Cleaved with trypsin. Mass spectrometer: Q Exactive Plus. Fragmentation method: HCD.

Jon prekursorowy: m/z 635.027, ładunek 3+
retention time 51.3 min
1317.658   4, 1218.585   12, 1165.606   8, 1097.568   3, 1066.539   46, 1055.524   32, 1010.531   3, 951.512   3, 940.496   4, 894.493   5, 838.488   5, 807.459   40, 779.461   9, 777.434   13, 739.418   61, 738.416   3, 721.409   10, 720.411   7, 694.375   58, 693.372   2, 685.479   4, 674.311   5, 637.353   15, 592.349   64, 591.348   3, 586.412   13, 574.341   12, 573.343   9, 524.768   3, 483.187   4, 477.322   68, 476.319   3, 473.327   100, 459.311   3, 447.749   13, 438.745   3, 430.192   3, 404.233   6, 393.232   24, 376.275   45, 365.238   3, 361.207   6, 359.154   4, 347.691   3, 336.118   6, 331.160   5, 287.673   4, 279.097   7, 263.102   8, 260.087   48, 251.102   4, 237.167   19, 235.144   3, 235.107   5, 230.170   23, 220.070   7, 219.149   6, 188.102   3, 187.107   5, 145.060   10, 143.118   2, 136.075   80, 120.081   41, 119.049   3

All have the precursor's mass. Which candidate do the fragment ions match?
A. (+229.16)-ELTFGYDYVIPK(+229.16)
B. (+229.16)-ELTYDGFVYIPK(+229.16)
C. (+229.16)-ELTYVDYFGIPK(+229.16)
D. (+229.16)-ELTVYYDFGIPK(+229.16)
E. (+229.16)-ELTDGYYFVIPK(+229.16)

Answer: A, (+229.16)-ELTFGYDYVIPK(+229.16).

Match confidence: 0.99
Annotation:
120.081  imm F
136.075  imm Y
230.170  intact tag
237.167  y2++
336.118  int(GYD)
376.275  y1
473.327  y2
483.187  int(FGYD)
573.343  b3
586.412  y3
685.479  y4
720.411  b4
777.434  b5
940.496  b6
1055.524  b7
1218.585  b8
1317.658  b9